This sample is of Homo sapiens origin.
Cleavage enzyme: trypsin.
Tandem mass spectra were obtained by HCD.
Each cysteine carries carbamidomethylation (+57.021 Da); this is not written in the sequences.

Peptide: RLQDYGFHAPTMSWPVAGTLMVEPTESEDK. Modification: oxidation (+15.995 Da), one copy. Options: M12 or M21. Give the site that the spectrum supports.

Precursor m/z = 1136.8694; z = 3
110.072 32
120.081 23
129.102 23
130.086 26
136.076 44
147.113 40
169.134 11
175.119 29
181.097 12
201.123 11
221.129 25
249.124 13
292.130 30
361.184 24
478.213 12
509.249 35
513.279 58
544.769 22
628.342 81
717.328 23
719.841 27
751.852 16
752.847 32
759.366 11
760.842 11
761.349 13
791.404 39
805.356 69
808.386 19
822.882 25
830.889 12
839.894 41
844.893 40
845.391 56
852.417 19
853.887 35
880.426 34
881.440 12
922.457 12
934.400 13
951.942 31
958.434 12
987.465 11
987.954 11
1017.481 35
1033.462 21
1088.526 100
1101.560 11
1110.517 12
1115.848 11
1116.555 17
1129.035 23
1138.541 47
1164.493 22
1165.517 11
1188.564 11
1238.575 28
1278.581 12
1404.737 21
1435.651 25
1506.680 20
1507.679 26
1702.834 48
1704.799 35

Localized to M12: RLQDYGFHAPTM[+15.9949]SWPVAGTLMVEPTESEDK. For b14^2 at 853.887, b16^2 at 951.942 and y16 at 1702.834, M12 gives a match and placement on M21 gives none.

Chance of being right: 99%
Identified fragments: 147.113 -> y1 | 478.213 -> y4 | 805.356 -> y7 | 934.400 -> y8 | 1033.462 -> y9 | 1164.493 -> y10 | 1435.651 -> y13 | 1506.680 -> y14 | 1702.834 -> y16 | 513.279 -> b4 | 880.426 -> b7 | 1017.481 -> b8 | 509.249 -> b8^2 | 1088.526 -> b9 | 544.769 -> b9^2 | 717.328 -> b12^2 | 760.842 -> b13^2 | 853.887 -> b14^2 | 951.942 -> b16^2 | 987.465 -> b17^2 | 1188.564 -> b21^2 | 129.102 -> y1-18 | 130.086 -> y1-17 | 751.852 -> b13-18^2 | 844.893 -> b14-18^2 | 845.391 -> b14-17^2 | 1704.799 -> precursor^2 | 110.072 -> imm H | 120.081 -> imm F | 136.076 -> imm Y | 761.349 -> b13^2 isotope | 1507.679 -> y14 isotope